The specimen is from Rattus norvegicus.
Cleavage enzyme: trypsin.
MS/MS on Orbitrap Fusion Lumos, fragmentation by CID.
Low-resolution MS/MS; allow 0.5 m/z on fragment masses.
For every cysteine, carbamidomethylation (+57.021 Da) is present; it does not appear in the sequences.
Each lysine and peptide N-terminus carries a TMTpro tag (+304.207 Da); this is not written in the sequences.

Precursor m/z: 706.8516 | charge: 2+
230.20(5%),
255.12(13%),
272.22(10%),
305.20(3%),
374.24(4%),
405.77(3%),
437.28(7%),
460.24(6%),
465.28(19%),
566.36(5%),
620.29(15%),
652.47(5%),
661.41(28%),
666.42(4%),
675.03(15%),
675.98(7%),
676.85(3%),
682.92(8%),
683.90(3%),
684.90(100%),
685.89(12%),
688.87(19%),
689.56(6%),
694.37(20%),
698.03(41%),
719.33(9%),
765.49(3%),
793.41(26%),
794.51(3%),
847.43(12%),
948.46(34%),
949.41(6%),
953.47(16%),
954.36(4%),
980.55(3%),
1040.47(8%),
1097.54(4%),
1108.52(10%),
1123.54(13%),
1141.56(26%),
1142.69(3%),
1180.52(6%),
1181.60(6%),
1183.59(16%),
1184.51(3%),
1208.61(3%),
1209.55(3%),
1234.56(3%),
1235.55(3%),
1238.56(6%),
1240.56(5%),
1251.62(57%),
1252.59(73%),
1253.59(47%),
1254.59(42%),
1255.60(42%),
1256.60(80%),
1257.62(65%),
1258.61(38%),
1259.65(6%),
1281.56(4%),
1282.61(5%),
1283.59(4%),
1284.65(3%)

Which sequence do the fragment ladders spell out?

Precursor record: m/z 706.8516 | charge 2+ | neutral mass 1411.689 Da.

y series, C-terminal residue first, counted from water plus a proton (19.018):
y2 272.22: +253.20 = a gap that may be P + R (this step gives no order)
y4 460.24: +188.02 = a gap that may be G + M, or S + T (this step gives no order)
y5 620.29: +160.05 = C(+57.02)
y6 719.33: +99.04 = V
y7 847.43: +128.10 = Q
y8 948.46: +101.03 = T
Going from the last y ion to the whole peptide (MH+): 464.24 = C(+57.02) with the terminal +304.21

Stepping through the b ions from the N-terminus, beginning from a proton (1.007):
b1 465.28: +464.27 = C(+57.02) with the terminal +304.21
b2 566.36: +101.08 = T
b3 694.37: +128.01 = Q
b4 793.41: +99.04 = V
b5 953.47: +160.06 = C(+57.02)
b6 1040.47: +87.00 = S
b7 1141.56: +101.09 = T
b8 1238.56: +97.00 = P
Subtracting water and the last b ion from MH+: 156.13 = R

The match is the peptide CTQVCSTPR. Its calculated mass is 1411.687 Da.

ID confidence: 99%
Explained peaks:
| m/z | ion |
|---|---|
| 272.22 | y2 |
| 460.24 | y4 |
| 620.29 | y5 |
| 719.33 | y6 |
| 847.43 | y7 |
| 948.46 | y8 |
| 465.28 | b1 |
| 566.36 | b2 |
| 694.37 | b3 |
| 793.41 | b4 |
| 953.47 | b5 |
| 1040.47 | b6 |
| 1141.56 | b7 |
| 1238.56 | b8 |
| 255.12 | y2-NH3 |
| 1123.54 | b7-H2O |
| 437.28 | a1 |
| 666.42 | a3 |
| 765.49 | a4 |
| 698.03 | parent-H2O++ |
| 794.51 | b4 isotope |
| 949.41 | y8 isotope |
| 954.36 | b5 isotope |
| 1142.69 | b7 isotope |